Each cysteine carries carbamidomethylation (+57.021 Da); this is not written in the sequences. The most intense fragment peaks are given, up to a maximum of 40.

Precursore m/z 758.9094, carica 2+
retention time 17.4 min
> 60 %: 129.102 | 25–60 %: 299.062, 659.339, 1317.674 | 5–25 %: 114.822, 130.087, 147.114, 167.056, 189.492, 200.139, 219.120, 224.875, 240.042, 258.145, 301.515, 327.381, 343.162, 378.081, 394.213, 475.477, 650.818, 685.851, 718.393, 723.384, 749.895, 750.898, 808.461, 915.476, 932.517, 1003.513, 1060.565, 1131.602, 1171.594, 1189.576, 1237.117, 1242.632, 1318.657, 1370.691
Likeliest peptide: AKGEAQTLRSEAQK
Probability correct: 99%
Mods: none; Calculated mass: 1515.8005 Da; Error: +2.5 ppm; Intensity explained: 64%; Cleavages seen: 9 of 13; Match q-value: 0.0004; Precursor neutral mass: 1515.804 Da; Residues the ladder does not order: G3-E4, T7-L8, R9-E11
Annotated peaks: y1-H2O 129.102, y1-NH3 130.087, y1 147.114, b2 200.139, y2-NH3 258.145, y12-NH3²⁺ 650.818, y12²⁺ 659.339, b13²⁺ 685.851, y6 718.393, y13²⁺ 723.384, prec-H2O²⁺ 749.895, y8-NH3 915.476, y8 932.517, y9 1060.565, y10 1131.602, b11 1171.594, b12 1242.632, y12 1317.674, b13 1370.691

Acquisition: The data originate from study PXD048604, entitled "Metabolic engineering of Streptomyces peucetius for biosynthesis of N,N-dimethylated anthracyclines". This one is from Streptomyces peucetius subsp. caesius. For digestion, trypsin was used. MS/MS on Q Exactive HF, fragmentation by HCD.